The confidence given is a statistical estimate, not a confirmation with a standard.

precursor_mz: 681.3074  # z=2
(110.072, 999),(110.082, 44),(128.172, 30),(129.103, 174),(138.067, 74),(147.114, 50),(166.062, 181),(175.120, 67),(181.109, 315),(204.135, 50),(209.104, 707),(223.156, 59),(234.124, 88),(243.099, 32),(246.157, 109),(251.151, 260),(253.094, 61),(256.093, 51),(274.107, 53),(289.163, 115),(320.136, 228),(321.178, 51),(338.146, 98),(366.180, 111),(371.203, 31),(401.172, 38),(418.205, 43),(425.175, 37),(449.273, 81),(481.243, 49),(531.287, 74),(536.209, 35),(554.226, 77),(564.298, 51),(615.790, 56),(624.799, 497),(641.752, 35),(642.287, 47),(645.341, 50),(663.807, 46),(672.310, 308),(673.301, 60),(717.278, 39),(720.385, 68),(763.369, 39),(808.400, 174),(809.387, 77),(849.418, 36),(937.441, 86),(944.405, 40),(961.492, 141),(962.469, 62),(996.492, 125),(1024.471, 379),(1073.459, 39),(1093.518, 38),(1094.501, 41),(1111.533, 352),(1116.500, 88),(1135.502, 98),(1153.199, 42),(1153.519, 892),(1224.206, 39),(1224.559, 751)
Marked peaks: 175.120 y1, 289.163 y2, 418.205 y3, 531.287 y4, 645.341 y5, 808.400 y6, 937.441 y7, 1024.471 y8, 1153.519 y9, 1224.559 y10, 209.104 b2, 338.146 b3, 425.175 b4, 554.226 b5, 717.278 b6, 944.405 b8, 1073.459 b9, 401.172 y3-NH3, 1135.502 y9-H2O, 320.136 b3-H2O, 536.209 b5-H2O, 181.109 a2, 672.310 parent-H2O^2+, 110.072 Imm-H
Shortlist:
1. HAESEYNLENR [0.90]
Chemical formula: C56H84N18O22; Backbone bonds with an ion: 10 of 10; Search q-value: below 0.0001; Measured neutral mass: 1360.600 Da; Order not fixed by the main ion series: none
Probable second peptide in the scan: IHDFEGVDKSSK/2 at m/z 681.34, with 147.114 y1, 251.151 b2, 321.178 y3, 366.180 b3, 449.273 y4, 564.298 y5, 642.287 b5, 1111.533 y10

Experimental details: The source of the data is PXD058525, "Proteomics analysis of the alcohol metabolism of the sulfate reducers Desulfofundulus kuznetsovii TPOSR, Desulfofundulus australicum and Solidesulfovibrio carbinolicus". Sample details: material: cells; genotype: wild type; treatment: electron donor: methanol; dose: 20 mM; medium: sulfate basal medium with cobalt and vitamin B12; time: mid-exponential phase. enzyme=trypsin. The spectra come from Orbitrap Exploris 480, and fragmentation was by HCD.